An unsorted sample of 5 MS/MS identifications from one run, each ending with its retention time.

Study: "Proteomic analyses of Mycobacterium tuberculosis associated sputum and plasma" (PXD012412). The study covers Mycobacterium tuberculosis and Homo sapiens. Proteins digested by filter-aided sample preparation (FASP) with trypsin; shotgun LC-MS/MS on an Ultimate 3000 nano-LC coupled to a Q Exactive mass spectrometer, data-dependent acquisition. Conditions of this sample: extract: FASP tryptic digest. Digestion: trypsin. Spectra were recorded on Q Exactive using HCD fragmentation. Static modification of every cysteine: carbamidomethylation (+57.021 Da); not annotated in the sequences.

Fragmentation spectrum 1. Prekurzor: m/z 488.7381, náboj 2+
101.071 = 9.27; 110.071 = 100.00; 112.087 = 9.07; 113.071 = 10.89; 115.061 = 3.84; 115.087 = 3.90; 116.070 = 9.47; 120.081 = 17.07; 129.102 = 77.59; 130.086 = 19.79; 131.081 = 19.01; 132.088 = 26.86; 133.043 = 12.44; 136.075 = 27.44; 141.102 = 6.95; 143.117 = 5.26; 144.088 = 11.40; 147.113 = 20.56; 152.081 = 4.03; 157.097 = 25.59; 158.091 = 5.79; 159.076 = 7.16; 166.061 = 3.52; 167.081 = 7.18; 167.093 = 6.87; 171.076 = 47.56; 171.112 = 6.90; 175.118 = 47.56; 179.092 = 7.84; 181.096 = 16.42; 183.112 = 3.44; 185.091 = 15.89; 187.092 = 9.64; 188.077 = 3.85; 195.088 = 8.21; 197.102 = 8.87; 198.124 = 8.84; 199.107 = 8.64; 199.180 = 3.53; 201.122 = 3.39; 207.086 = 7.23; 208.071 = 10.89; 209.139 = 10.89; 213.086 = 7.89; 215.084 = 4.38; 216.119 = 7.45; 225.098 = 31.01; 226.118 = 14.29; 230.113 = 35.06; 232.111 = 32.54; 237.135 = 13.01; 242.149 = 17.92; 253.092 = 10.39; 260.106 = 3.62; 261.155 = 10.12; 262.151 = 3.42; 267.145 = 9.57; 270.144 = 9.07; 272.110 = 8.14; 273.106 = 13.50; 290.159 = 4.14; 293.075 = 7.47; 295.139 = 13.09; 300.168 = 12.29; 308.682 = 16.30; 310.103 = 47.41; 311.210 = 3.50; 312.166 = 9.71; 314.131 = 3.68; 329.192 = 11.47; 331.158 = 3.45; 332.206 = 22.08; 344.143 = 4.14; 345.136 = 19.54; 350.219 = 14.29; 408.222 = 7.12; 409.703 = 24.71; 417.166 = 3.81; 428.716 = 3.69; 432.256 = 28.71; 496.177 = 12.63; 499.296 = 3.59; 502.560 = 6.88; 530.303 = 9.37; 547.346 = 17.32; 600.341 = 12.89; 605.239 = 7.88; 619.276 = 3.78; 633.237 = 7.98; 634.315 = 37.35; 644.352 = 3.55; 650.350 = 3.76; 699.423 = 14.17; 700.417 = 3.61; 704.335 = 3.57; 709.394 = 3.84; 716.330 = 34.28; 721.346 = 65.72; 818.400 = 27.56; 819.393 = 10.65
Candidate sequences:
#1 GTPSSDAVSR, probability 99%
Peak identities: imm R-NH3 112.087, a2 131.081, y1-NH3 158.091, b2 159.076, y1 175.118, y2 262.151, y8²⁺ 409.703, y4 432.256, y6 634.315, y7 721.346, y8 818.400
Retention time: 16.7 min

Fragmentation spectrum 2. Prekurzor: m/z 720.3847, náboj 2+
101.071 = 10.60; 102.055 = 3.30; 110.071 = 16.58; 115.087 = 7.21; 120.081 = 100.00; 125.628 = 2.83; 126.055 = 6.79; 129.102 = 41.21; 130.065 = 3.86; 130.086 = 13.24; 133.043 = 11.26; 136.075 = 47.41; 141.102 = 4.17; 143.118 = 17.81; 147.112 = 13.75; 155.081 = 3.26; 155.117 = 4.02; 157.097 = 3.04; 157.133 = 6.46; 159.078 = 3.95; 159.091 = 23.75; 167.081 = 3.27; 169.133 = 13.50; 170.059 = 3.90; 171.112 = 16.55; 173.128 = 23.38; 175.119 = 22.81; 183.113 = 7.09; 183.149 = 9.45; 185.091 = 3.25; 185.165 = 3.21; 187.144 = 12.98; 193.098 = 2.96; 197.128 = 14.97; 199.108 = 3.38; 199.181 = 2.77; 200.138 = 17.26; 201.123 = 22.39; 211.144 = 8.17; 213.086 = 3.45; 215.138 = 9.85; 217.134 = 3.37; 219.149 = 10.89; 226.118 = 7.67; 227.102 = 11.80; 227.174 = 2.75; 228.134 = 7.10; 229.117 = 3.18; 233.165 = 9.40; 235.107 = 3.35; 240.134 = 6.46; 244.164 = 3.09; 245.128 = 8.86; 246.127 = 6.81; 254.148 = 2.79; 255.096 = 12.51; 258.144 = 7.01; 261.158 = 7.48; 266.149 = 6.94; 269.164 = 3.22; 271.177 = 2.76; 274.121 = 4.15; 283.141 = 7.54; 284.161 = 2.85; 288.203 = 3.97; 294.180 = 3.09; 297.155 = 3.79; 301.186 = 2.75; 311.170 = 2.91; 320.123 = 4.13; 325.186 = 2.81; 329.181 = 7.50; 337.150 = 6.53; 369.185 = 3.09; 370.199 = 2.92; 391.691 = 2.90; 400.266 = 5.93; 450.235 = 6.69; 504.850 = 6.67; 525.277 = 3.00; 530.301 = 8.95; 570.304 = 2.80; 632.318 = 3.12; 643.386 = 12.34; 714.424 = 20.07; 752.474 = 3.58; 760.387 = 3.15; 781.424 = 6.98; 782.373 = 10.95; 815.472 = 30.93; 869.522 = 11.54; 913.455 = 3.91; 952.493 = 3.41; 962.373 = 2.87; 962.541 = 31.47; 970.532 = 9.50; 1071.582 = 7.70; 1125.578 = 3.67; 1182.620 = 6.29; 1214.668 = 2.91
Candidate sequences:
#1 LGSGYFTAIQNLR, probability 99%
Peak identities: imm Q 101.071, imm F 120.081, imm Y 136.075, a2 143.118, b2 171.112, y1 175.119, b3-H2O 240.134, b3 258.144, y2-NH3 271.177, y2 288.203, b4-H2O 297.155, y4 530.301, y5 643.386, y6 714.424, y7 815.472, y8 962.541, y10 1182.620
Retention time: 72.7 min

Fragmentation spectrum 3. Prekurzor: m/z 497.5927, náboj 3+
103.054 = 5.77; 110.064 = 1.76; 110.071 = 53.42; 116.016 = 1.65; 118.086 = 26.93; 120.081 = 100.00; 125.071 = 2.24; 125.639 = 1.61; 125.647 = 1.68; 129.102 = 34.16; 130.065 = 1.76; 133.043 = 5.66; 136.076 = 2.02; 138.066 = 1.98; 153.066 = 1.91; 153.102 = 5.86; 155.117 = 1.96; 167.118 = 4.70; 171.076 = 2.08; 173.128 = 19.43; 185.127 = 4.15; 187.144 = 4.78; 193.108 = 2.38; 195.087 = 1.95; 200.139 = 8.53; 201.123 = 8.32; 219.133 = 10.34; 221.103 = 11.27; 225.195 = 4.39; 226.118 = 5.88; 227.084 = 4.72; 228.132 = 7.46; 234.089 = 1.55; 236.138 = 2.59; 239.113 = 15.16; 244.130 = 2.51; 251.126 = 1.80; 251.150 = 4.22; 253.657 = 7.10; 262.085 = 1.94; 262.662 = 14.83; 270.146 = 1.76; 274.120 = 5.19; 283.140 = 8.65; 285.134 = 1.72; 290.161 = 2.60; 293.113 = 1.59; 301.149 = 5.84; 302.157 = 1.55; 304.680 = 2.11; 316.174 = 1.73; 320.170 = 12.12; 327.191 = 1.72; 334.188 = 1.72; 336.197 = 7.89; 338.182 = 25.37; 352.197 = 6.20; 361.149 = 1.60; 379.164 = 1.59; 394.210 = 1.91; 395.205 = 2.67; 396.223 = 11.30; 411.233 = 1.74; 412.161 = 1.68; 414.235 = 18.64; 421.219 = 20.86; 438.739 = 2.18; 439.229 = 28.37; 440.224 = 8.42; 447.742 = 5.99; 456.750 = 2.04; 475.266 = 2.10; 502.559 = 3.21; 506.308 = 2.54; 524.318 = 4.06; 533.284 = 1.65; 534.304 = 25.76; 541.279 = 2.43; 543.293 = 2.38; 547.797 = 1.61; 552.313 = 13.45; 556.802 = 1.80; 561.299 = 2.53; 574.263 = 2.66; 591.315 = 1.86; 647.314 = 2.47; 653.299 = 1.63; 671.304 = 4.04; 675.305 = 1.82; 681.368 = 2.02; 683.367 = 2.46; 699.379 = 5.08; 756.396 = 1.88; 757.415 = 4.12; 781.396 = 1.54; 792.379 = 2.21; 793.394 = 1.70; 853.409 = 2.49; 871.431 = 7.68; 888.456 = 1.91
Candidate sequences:
#1 SLHTLFGDKLCTV, probability 99%
Peak identities: imm H 110.071, y1 118.086, imm F 120.081, imm C(cam) 133.043, a2 173.128, b2 201.123, y2 219.133, int(HT-H2O) 221.103, int(CT-CO) 234.089, int(HT) 239.113, int(DK) 244.130, int(LH) 251.150, int(CT) 262.085, int(LC) 274.120, int(GDK) 301.149, y5-NH3²⁺ 302.157, b3-H2O 320.170, int(LHT-H2O) 334.188, b3 338.182, int(LHT) 352.197, y3-H2O 361.149, y3 379.164, a4 411.233, int(GDKL) 414.235, b4-H2O 421.219, b4 439.229, a5 524.318, b5-H2O 534.304, b10-H2O²⁺ 547.797, b5 552.313, b10²⁺ 556.802, b6-H2O 681.368, b6 699.379, b7 756.396, y7 792.379, b8-H2O 853.409, b8 871.431
Retention time: 110.7 min

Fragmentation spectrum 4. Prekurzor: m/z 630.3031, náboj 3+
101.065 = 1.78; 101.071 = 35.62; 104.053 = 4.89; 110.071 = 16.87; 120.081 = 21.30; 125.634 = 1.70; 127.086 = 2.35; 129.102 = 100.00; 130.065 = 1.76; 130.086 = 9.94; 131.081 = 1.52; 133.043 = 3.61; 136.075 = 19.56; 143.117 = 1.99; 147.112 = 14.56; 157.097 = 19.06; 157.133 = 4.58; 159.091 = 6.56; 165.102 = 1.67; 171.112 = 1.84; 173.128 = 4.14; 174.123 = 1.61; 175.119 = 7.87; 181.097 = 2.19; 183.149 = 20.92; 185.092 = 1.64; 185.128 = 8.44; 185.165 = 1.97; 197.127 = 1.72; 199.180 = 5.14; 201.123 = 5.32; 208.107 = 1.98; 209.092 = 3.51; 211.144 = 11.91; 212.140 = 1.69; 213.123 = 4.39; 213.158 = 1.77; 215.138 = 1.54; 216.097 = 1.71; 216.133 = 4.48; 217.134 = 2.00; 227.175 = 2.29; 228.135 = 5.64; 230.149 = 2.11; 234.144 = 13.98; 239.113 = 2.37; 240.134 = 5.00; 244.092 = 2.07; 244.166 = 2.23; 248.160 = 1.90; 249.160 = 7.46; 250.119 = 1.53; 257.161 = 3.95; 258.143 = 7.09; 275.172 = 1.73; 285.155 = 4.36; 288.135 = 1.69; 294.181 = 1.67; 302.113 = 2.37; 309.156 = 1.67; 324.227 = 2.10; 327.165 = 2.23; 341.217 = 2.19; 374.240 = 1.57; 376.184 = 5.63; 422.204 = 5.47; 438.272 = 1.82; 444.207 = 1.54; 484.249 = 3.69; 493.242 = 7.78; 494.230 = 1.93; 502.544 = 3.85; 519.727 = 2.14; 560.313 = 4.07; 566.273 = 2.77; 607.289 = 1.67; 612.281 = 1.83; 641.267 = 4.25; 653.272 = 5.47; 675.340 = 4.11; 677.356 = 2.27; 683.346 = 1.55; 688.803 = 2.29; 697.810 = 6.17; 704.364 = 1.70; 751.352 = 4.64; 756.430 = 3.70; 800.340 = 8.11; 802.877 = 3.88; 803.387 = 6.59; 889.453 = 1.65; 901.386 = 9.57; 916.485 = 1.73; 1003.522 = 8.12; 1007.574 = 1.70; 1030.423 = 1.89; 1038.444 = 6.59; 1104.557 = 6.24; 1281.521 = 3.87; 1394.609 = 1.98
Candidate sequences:
#1 GVQPILNEHTFCAGMSK, probability 99%
Peak identities: imm Q 101.071, imm M 104.053, imm H 110.071, imm F 120.081, a2 129.102, y1-NH3 130.086, imm C(cam) 133.043, y1 147.112, b2 157.097, int(PI-CO) 183.149, int(IL-CO) 199.180, int(PI) 211.144, int(NE-CO) 216.097, y2-H2O 216.133, int(IL) 227.175, int(VQ) 228.135, y2 234.144, int(HT) 239.113, int(NE) 244.092, a3 257.161, b3 285.155, int(PIL) 324.227, int(ILN) 341.217, y4 422.204, int(VQPI) 438.272, y5 493.242, int(LNEH) 494.230, y9²⁺ 519.727, y11²⁺ 641.267, y6 653.272, y12-H2O²⁺ 688.803, y12²⁺ 697.810, y7 800.340, y14²⁺ 802.877, y8 901.386, y9 1038.444, y11 1281.521, y12 1394.609
Retention time: 43.4 min

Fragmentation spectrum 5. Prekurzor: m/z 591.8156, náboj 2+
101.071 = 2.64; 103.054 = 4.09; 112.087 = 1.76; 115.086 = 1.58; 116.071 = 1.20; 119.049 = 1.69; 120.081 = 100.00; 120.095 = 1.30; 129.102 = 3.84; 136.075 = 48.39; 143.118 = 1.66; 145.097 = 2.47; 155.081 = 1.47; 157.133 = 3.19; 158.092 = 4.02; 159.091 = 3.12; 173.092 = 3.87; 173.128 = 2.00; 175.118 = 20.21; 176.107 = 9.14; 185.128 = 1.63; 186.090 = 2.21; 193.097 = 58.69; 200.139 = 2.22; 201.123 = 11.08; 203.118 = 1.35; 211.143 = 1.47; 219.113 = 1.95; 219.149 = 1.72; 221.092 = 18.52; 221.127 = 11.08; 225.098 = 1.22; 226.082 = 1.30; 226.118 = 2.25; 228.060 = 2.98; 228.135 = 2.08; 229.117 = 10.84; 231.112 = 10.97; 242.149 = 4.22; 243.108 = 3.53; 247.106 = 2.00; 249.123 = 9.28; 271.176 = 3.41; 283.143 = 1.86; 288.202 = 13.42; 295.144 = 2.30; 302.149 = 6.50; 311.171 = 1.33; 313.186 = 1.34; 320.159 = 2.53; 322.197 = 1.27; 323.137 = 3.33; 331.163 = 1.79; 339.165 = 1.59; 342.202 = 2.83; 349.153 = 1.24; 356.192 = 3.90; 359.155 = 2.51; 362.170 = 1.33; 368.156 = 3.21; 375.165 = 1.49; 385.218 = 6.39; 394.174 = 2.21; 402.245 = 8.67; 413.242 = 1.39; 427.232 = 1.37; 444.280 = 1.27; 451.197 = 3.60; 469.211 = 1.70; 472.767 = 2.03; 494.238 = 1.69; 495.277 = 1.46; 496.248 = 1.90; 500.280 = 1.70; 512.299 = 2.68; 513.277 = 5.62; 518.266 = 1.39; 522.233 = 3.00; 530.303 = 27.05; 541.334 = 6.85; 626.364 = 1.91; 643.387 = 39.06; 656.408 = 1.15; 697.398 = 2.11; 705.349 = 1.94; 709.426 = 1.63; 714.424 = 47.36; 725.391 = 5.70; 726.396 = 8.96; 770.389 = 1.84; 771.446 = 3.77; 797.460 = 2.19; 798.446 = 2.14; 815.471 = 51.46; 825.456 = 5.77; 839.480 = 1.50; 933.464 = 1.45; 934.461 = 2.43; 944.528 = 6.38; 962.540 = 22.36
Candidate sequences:
#1 GYFTAIQNLR, probability 99%
Peak identities: imm Q 101.071, imm R-NH3 112.087, imm F 120.081, imm Y 136.075, int(TA-CO) 145.097, int(TA-H2O) 155.081, int(AI-CO) 157.133, y1-NH3 158.092, int(TA) 173.092, y1 175.118, int(AI) 185.128, a2 193.097, int(NL-CO) 200.139, b2 221.092, int(FT-CO) 221.127, int(NL) 228.135, int(FT-H2O) 231.112, int(IQ) 242.149, int(QN) 243.108, int(FT) 249.123, y2-NH3 271.176, y2 288.202, int(FTA-H2O) 302.149, int(AIQ) 313.186, int(FTA) 320.159, y5²⁺ 322.197, int(IQN) 356.192, b3 368.156, y3-NH3 385.218, y3 402.245, int(AIQN) 427.232, b4-H2O 451.197, b4 469.211, y8-H2O²⁺ 472.767, y4-NH3 513.277, b5-H2O 522.233, y4 530.303, y5-NH3 626.364, y5 643.387, y6-NH3 697.398, y6 714.424, y7-H2O 797.460, y7-NH3 798.446, y7 815.471, y8-H2O 944.528, y8 962.540
Retention time: 57.0 min